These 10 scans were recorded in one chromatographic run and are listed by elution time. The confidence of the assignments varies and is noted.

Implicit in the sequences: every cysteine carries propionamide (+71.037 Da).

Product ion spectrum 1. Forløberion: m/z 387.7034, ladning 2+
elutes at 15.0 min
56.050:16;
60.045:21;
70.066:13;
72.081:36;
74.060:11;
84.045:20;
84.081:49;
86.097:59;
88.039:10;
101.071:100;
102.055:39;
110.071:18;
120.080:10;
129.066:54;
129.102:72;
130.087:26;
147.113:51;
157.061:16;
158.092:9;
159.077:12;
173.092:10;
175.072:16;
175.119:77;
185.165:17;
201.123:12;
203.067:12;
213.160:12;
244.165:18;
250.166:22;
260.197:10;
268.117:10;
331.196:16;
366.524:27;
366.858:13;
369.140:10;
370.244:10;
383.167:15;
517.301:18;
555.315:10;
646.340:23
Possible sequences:
1. SDQLSPK - 0.40
2. GAEEQLK - 0.20
3. SDQPSLK - 0.05
4. something else - 0.35
Measured neutral mass: 773.392 Da
Annotation under the best match:
ion	m/z
y1	147.11
y2	244.17
y3	331.20
b2	203.07
y1-18	129.10
y1-17	130.09
y5-17	555.32
a1	60.05
a2	175.07
imm P	70.07
imm Q-17	84.05
imm K-17	84.08
imm L/I	86.10
imm D	88.04
imm Q	101.07

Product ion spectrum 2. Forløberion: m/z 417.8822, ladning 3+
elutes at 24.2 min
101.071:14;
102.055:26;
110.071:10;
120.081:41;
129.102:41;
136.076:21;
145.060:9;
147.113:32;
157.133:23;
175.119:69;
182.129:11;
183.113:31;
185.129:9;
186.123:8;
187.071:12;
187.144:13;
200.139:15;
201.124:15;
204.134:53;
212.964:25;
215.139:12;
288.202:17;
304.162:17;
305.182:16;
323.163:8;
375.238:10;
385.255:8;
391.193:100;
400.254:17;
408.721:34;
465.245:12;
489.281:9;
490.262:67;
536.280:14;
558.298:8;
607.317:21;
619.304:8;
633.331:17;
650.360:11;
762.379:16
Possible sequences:
1. IYNVEPLM[Oxidation]EK - 0.45
2. something else - 0.55
Measured neutral mass: 1250.625 Da
Annotation:
ion	m/z
y1	147.11
y4	536.28
y5	633.33
y6	762.38
b3	391.19
b4	490.26
b5	619.30
y1-18	129.10
imm E	102.06
imm Y	136.08

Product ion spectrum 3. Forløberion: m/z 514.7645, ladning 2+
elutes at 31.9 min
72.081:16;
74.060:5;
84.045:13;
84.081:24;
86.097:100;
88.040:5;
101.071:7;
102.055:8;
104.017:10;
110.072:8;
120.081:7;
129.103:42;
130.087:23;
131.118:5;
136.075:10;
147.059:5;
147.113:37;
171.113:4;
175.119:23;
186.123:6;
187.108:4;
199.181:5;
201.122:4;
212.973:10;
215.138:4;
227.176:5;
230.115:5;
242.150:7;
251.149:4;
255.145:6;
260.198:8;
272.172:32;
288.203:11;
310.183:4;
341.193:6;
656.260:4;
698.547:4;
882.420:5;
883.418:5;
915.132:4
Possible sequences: unidentified
Measured neutral mass: 1027.514 Da

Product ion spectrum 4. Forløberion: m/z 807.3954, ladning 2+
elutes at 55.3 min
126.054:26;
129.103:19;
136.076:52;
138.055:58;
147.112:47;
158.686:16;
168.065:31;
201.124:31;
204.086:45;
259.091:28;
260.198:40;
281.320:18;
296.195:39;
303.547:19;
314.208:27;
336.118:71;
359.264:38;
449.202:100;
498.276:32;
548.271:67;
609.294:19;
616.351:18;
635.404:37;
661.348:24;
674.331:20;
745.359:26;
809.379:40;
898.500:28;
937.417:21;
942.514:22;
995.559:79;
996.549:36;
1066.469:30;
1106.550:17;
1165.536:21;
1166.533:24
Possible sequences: not identified
Measured neutral mass: 1612.776 Da

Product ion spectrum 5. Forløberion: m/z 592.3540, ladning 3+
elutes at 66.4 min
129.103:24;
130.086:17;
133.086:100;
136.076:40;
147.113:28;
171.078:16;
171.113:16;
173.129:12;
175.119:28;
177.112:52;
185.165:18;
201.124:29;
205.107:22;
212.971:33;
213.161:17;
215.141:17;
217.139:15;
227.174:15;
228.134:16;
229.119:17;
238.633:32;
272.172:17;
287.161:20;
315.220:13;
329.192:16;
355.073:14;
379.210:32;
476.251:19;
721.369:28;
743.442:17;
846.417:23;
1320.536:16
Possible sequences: no peptide assigned
Measured neutral mass: 1774.040 Da

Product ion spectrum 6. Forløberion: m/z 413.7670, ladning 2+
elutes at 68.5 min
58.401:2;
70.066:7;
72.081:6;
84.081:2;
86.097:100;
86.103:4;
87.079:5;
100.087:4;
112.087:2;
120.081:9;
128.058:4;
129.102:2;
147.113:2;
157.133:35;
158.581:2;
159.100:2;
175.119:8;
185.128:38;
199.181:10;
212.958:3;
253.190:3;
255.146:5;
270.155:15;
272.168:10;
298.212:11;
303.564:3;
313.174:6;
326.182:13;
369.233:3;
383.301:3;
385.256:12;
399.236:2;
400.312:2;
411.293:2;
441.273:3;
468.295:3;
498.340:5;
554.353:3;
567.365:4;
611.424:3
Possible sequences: unassigned
Measured neutral mass: 825.519 Da

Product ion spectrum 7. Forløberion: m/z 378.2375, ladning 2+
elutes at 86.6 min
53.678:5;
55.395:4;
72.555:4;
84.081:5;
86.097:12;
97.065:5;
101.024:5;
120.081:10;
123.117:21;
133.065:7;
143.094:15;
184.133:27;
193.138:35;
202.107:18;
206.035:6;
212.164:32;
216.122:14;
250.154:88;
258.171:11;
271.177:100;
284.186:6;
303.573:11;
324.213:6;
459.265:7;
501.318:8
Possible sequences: none found
Measured neutral mass: 754.460 Da

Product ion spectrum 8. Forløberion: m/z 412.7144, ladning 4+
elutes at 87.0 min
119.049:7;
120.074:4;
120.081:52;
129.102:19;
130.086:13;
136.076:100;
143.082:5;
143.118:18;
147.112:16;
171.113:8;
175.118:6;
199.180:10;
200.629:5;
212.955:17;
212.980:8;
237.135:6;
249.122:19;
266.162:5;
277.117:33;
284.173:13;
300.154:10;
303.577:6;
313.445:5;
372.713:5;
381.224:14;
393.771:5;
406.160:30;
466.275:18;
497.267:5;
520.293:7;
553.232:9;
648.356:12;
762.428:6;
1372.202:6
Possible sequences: none found
Measured neutral mass: 1646.828 Da

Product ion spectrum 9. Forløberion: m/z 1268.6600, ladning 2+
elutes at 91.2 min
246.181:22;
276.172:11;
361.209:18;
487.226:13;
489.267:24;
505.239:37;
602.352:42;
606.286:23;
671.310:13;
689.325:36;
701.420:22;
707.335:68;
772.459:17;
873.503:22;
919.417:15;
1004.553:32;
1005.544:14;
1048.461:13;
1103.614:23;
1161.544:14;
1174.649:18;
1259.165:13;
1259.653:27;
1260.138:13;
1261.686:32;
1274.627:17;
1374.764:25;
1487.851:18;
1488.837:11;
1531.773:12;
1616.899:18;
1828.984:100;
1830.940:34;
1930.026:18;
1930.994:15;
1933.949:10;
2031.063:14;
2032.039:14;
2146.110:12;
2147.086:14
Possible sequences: no peptide assigned
Measured neutral mass: 2535.305 Da

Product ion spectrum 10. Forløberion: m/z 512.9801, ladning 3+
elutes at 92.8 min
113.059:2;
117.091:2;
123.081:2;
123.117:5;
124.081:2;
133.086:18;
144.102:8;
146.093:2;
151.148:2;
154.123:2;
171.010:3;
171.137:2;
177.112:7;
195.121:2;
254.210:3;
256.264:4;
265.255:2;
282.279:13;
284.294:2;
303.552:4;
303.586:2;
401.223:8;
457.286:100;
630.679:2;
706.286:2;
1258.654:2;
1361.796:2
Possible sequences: no reliable match
Measured neutral mass: 1535.918 Da

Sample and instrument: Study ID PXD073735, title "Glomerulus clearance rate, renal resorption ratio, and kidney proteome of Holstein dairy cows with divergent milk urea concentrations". The specimen is from Bos taurus. Sample details: strain: German Holstein; material: kidney cortex and medulla; medium: total mixed ration, 15% crude protein. Proteins were proteolysed with trypsin. The instrument in this experiment was Q Exactive HF.